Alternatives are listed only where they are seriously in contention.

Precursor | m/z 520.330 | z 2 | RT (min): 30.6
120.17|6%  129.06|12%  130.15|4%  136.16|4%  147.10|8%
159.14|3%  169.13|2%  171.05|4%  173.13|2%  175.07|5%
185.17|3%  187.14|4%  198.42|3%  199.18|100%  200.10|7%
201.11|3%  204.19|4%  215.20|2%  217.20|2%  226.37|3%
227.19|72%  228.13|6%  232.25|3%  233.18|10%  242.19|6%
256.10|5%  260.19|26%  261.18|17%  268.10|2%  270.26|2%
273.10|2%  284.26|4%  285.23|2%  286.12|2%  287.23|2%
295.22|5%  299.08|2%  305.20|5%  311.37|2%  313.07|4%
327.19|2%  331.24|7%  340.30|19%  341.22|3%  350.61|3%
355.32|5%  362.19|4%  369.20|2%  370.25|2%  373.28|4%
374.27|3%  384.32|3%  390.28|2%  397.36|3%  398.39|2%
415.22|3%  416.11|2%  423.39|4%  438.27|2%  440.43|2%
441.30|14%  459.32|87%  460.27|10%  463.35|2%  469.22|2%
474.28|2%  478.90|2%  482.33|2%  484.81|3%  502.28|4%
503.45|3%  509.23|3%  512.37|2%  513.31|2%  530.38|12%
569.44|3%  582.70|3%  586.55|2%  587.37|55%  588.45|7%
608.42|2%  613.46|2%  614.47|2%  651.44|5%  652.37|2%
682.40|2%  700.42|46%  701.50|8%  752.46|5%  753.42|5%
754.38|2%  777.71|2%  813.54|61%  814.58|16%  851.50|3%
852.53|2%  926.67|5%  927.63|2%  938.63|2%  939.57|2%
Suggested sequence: IILLGAPGTGK
Probability correct: 99%
Modified residues: none | Molecular formula: C48H86N12O13 | Theoretical neutral mass: 1038.6437 Da | Bonds covered: 10 of 10 | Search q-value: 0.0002 | Protein: Adenylate kinase (adk, P57556) | Position in protein: 3-13
Peaks accounted for:
- 129.06: y1-H2O
- 147.10: y1
- 187.14: y2-NH3
- 199.18: a2
- 204.19: y2
- 227.19: b2
- 287.23: y3-H2O
- 305.20: y3
- 340.30: b3
- 362.19: y4
- 441.30: y5-H2O
- 459.32: y5
- 460.27: y5 isotope
- 530.38: y6
- 569.44: y7-H2O
- 587.37: y7
- 588.45: y7 isotope
- 682.40: y8-H2O
- 700.42: y8
- 701.50: y8 isotope
- 813.54: y9
- 814.58: y9 isotope
- 926.67: y10
- 927.63: y10 isotope

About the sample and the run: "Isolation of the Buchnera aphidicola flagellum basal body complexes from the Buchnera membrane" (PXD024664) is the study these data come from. The sample material stems from Buchnera aphidicola str. APS (Acyrthosiphon pisum). Experimental condition: strain: APS (symbiont of Acyrthosiphon pisum); material: Buchnera cells isolated from pea aphids; host: Acyrthosiphon pisum line LSR1, 4th instar. Digestion enzyme: trypsin. The data come from Orbitrap Fusion. Low-resolution MS/MS; allow 0.5 m/z on fragment masses.